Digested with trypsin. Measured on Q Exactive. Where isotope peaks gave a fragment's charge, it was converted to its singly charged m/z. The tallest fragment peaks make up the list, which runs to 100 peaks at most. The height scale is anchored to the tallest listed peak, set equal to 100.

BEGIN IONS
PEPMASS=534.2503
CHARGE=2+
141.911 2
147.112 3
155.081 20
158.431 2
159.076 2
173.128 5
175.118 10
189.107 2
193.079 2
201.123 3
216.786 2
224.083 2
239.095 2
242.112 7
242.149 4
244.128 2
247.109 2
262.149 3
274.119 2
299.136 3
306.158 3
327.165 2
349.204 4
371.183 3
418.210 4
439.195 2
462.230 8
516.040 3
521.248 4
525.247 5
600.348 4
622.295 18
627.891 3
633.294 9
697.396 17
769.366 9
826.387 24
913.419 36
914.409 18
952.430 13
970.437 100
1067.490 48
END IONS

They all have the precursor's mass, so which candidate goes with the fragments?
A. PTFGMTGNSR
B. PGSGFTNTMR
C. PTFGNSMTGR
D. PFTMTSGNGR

Answer: B (PGSGFTNTMR). b and y ions matched: 3 for A, 11 for B, 2 for C and 2 for D.

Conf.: high
Peak identities: y9 (970.437), parent (1067.490), y8 (913.419), y7 (826.387), b2 (155.081), y5 (622.295), y9-H2O (952.430), y1 (175.118), y6 (769.366), b3 (242.112), parent-H2O++ (525.247), y4 (521.248), y2 (306.158), b4 (299.136)